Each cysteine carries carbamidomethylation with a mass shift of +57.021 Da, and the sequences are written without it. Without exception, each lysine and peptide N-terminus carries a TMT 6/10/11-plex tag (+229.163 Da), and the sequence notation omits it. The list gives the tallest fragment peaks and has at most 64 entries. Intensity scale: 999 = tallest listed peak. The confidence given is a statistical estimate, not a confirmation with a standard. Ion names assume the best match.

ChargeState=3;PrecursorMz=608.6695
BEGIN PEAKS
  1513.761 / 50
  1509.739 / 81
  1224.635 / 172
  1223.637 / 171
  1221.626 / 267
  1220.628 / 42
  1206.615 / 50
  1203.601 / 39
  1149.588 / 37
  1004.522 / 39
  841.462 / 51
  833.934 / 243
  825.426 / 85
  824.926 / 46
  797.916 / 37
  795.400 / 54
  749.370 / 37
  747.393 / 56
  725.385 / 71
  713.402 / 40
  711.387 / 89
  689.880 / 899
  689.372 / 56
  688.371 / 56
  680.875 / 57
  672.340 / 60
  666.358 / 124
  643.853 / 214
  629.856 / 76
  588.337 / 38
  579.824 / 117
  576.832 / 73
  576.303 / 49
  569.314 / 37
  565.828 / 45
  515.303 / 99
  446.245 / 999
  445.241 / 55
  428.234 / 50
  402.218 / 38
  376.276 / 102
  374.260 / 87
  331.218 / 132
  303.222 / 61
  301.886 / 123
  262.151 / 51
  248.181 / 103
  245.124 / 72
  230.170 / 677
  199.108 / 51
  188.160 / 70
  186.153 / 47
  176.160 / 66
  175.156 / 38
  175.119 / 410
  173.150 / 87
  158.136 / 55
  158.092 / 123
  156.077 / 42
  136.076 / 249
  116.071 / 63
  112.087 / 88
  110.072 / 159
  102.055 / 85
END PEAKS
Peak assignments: 175.119 (y1), 262.151 (y2), 666.358 (y5), 795.400 (y6), 576.832 (y7^2), 689.880 (y9^2), 747.393 (y10^2), 331.218 (b1), 446.245 (b2), 672.340 (b4), 515.303 (b5^2), 579.824 (b6^2), 643.853 (b7^2), 725.385 (b8^2), 158.092 (y1-NH3), 245.124 (y2-NH3), 680.875 (y9-H2O^2), 428.234 (b2-H2O), 303.222 (a1), 713.402 (internal PEKE), 841.462 (internal PEKEQ), 1004.522 (internal PEKEQY), 102.055 (E immonium), 112.087 (R-NH3 immonium), 136.076 (Y immonium), 230.170 (intact tag)
Putative peptide: TDPEKEQYLSR - 0.99
Elemental formula: C74[13C]8H132N18[15N]2O26
Error: +2.0 ppm
Intensity explained: 62%
Bonds covered: 9 of 10
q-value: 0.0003
Source protein: ADP-ribosylhydrolase like 1 (Adprhl1, A0A0N4SVK8)
Location: 1377-1387
Measured neutral mass: 1822.987 Da
Residues whose order the peaks leave open: P3-E4

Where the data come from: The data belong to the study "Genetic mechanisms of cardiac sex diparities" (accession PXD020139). Sample source (organism): Mus musculus. The study examines sex differences in mouse heart proteomes across the genetically diverse Collaborative Cross founder strains, in four core genotypes mice separating hormonal from chromosomal effects, and in embryonic day 9.5 hearts. Adult hearts were quantified with TMT 10-plex sets mixing sexes and strains or genotypes; embryonic hearts were analysed label-free. Conditions of this sample: material: heart; mixed conditions: sexes and strains or genotypes in one TMT set; fraction: 3. Proteolysis was carried out with trypsin. Peptides were fragmented with HCD and the spectra were recorded on Q Exactive HF.